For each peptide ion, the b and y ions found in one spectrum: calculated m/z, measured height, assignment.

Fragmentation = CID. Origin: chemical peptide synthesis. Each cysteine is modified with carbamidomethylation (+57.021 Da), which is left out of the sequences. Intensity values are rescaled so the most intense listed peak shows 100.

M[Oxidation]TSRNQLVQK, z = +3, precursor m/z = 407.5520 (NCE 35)
* 138.089 | 2 <y2 2+>
* 147.113 | 14 <y1>
* 187.624 | 4 <y3 2+>
* 244.166 | 16 <y4 2+>
* 246.615 | 6 <b4 2+>
* 249.090 | 20 <b2>
* 275.171 | 10 <y2>
* 303.637 | 6 <b5 2+>
* 308.195 | 8 <y5 2+>
* 336.122 | 30 <b3>
* 365.216 | 49 <y6 2+>
* 367.666 | 37 <b6 2+>
* 374.240 | 90 <y3>
* 424.208 | 11 <b7 2+>
* 443.267 | 14 <y7 2+>
* 473.742 | 15 <b8 2+>
* 486.783 | 100 <y8 2+>
* 487.324 | 100 <y4>
* 537.307 | 81 <y9 2+>
* 537.772 | 81 <b9 2+>
* 606.266 | 4 <b5>
* 615.382 | 4 <y5>
* 729.425 | 2 <y6>
* 734.325 | 4 <b6>
* 847.409 | 2 <b7>
* 946.477 | 1 <b8>

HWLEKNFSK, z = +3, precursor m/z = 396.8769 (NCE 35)
* 117.576 | 1 <y2 2+>
* 147.113 | 16 <y1>
* 162.576 | 1 <b2 2+>
* 191.110 | 1 <y3 2+>
* 219.118 | 1 <b3 2+>
* 234.145 | 25 <y2>
* 248.132 | 7 <y4 2+>
* 283.640 | 2 <b4 2+>
* 312.179 | 26 <y5 2+>
* 324.146 | 58 <b2>
* 347.687 | 5 <b5 2+>
* 376.701 | 3 <y6 2+>
* 381.213 | 44 <y3>
* 404.709 | 5 <b6 2+>
* 433.243 | 34 <y7 2+>
* 437.230 | 30 <b3>
* 478.243 | 30 <b7 2+>
* 495.256 | 99 <y4>
* 521.759 | 15 <b8 2+>
* 526.282 | 100 <y8 2+>
* 566.272 | 72 <b4>
* 623.351 | 19 <y5>
* 694.367 | 19 <b5>
* 752.394 | 10 <y6>
* 808.410 | 1 <b6>
* 865.478 | 2 <y7>

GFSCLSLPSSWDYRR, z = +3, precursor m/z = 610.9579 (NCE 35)
* 175.119 | 1 <y1>
* 205.097 | 4 <b2>
* 247.645 | 1 <y3 2+>
* 292.129 | 3 <b3>
* 305.159 | 1 <y4 2+>
* 331.220 | 1 <y2>
* 398.198 | 1 <y5 2+>
* 441.714 | 1 <y6 2+>
* 452.160 | 2 <b4>
* 485.230 | 1 <y7 2+>
* 494.283 | 1 <y3>
* 565.244 | 11 <b5>
* 590.299 | 19 <y9 2+>
* 633.815 | 50 <y10 2+>
* 652.276 | 2 <b6>
* 690.357 | 25 <y11 2+>
* 765.360 | 3 <b7>
* 770.372 | 32 <y12 2+>
* 795.390 | 1 <y5>
* 813.888 | 100 <y13 2+>
* 828.877 | 1 <b14 2+>
* 862.413 | 1 <b8>
* 882.422 | 1 <y6>
* 887.422 | 1 <y14 2+>
* 949.445 | 1 <b9>
* 1036.477 | 1 <b10>
* 1066.506 | 1 <y8>
* 1222.556 | 1 <b11>
* 1337.583 | 1 <b12>

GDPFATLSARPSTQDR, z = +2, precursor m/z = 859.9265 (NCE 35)
* 270.108 | 1 <b3>
* 290.146 | 1 <y2>
* 417.177 | 1 <b4>
* 418.204 | 1 <y3>
* 465.741 | 1 <y8 2+>
* 488.214 | 1 <b5>
* 509.257 | 1 <y9 2+>
* 519.252 | 1 <y4>
* 557.288 | 1 <b11 2+>
* 565.799 | 1 <y10 2+>
* 589.262 | 1 <b6>
* 606.284 | 1 <y5>
* 616.323 | 1 <y11 2+>
* 651.842 | 1 <y12 2+>
* 702.346 | 1 <b7>
* 703.337 | 2 <y6>
* 715.357 | 1 <b14 2+>
* 725.376 | 1 <y13 2+>
* 772.871 | 1 <b15 2+>
* 773.902 | 100 <y14 2+>
* 789.378 | 1 <b8>
* 831.416 | 1 <y15 2+>
* 930.475 | 1 <y8>
* 1016.516 | 1 <b10>
* 1017.507 | 1 <y9>
* 1113.569 | 1 <b11>
* 1130.591 | 1 <y10>
* 1200.601 | 1 <b12>
* 1231.639 | 1 <y11>
* 1301.648 | 1 <b13>
* 1302.676 | 1 <y12>
* 1429.707 | 1 <b14>
* 1449.745 | 1 <y13>
* 1544.734 | 2 <b15>
* 1546.797 | 1 <y14>

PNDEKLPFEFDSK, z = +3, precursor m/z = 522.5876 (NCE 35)
* 147.113 | 1 <y1>
* 175.090 | 1 <y3 2+>
* 212.103 | 3 <b2>
* 234.145 | 27 <y2>
* 248.624 | 1 <y4 2+>
* 292.637 | 1 <b5 2+>
* 313.145 | 1 <y5 2+>
* 327.130 | 4 <b3>
* 349.172 | 3 <y3>
* 349.179 | 3 <b6 2+>
* 386.679 | 1 <y6 2+>
* 397.706 | 1 <b7 2+>
* 435.206 | 23 <y7 2+>
* 456.173 | 3 <b4>
* 471.240 | 2 <b8 2+>
* 491.748 | 5 <y8 2+>
* 496.240 | 3 <y4>
* 535.761 | 2 <b9 2+>
* 555.795 | 2 <y9 2+>
* 584.267 | 4 <b5>
* 609.295 | 1 <b10 2+>
* 620.316 | 2 <y10 2+>
* 625.283 | 4 <y5>
* 666.809 | 100 <b11 2+>
* 677.830 | 16 <y11 2+>
* 697.352 | 10 <b6>
* 710.325 | 1 <b12 2+>
* 734.851 | 19 <y12 2+>
* 772.351 | 3 <y6>
* 794.404 | 1 <b7>
* 869.404 | 9 <y7>
* 941.473 | 1 <b8>
* 982.488 | 1 <y8>
* 1070.515 | 1 <b9>
* 1110.583 | 1 <y9>
* 1217.584 | 1 <b10>
* 1239.626 | 1 <y10>
* 1332.611 | 1 <b11>

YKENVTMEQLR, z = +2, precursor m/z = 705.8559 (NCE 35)
* 288.203 | 2 <y2>
* 292.166 | 18 <b2>
* 368.187 | 1 <b6 2+>
* 389.200 | 1 <y6 2+>
* 416.262 | 12 <y3>
* 421.208 | 17 <b3>
* 495.755 | 1 <y8 2+>
* 498.229 | 1 <b8 2+>
* 535.251 | 4 <b4>
* 545.304 | 17 <y4>
* 560.277 | 2 <y9 2+>
* 562.258 | 1 <b9 2+>
* 624.324 | 24 <y10 2+>
* 634.320 | 25 <b5>
* 676.345 | 20 <y5>
* 735.367 | 6 <b6>
* 777.392 | 100 <y6>
* 866.408 | 7 <b7>
* 876.461 | 21 <y7>
* 990.504 | 48 <y8>
* 995.450 | 6 <b8>
* 1119.546 | 92 <y9>
* 1123.509 | 2 <b9>
* 1236.593 | 5 <b10>
* 1247.641 | 1 <y10>

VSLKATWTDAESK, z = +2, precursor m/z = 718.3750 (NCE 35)
* 234.145 | 12 <y2>
* 300.192 | 2 <b3>
* 325.653 | 1 <y6 2+>
* 363.187 | 3 <y3>
* 428.287 | 9 <b4>
* 434.225 | 25 <y4>
* 444.253 | 1 <b8 2+>
* 469.217 | 1 <y8 2+>
* 499.324 | 19 <b5>
* 501.766 | 2 <b9 2+>
* 537.285 | 2 <b10 2+>
* 549.251 | 9 <y5>
* 568.783 | 32 <y10 2+>
* 600.372 | 12 <b6>
* 625.325 | 29 <y11 2+>
* 645.322 | 2 <b12 2+>
* 650.299 | 22 <y6>
* 668.841 | 25 <y12 2+>
* 786.451 | 11 <b7>
* 836.378 | 31 <y7>
* 887.499 | 5 <b8>
* 937.426 | 66 <y8>
* 1002.525 | 20 <b9>
* 1008.463 | 100 <y9>
* 1073.563 | 4 <b10>
* 1136.558 | 12 <y10>
* 1202.605 | 21 <b11>
* 1249.642 | 3 <y11>
* 1289.637 | 5 <b12>
* 1336.674 | 1 <y12>